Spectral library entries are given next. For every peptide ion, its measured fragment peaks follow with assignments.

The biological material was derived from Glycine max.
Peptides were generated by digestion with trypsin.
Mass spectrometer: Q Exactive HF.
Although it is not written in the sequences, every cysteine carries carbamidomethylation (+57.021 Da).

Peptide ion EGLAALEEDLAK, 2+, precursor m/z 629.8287
101.0714 ... 8
102.0555 ... 8 [a1]
110.0716 ... 25
120.0809 ... 100
129.1023 ... 33 [y1-H2O]
130.0652 ... 21
130.0862 ... 11 [y1-NH3]
133.0429 ... 8
136.0757 ... 25
143.1176 ... 8
147.1127 ... 21 [y1]
157.1333 ... 7
159.0918 ... 18
169.0610 ... 7 [b2-H2O]
169.1339 ... 10
170.0602 ... 7
171.1128 ... 7
173.1283 ... 8
175.1190 ... 13
185.1283 ... 9
185.1645 ... 8
187.0713 ... 21 [b2]
197.1277 ... 8
218.1501 ... 7 [y2]
219.1490 ... 13
228.1335 ... 8
254.1499 ... 10
280.1111 ... 24
282.1448 ... 12 [b3-H2O]
300.1545 ... 10 [b3]
331.2320 ... 7 [y3]
353.1816 ... 13 [b4-H2O]
529.2721 ... 26
575.3033 ... 8 [y5]
676.3413 ... 16
704.3476 ... 9 [y6]
775.4141 ... 8
817.4321 ... 14 [y7]
888.4635 ... 11 [y8]
959.5053 ... 9 [y9]
Match probability: 99%

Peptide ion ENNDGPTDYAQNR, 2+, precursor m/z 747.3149
175.1186 ... 43 [y1]
226.0820 ... 49 [b2-H2O]
244.0914 ... 17 [b2]
272.1326 ... 14 [y2-NH3]
289.1613 ... 43 [y2]
323.0981 ... 22
340.1224 ... 16 [b3-H2O]
363.2102 ... 11
417.2188 ... 41 [y3]
432.2294 ... 13
488.2594 ... 75 [y4]
495.1447 ... 13
651.3199 ... 100 [y5]
766.3414 ... 59 [y6]
964.4449 ... 67 [y8]
1021.4680 ... 82 [y9]
1136.4806 ... 30
Match probability: 99%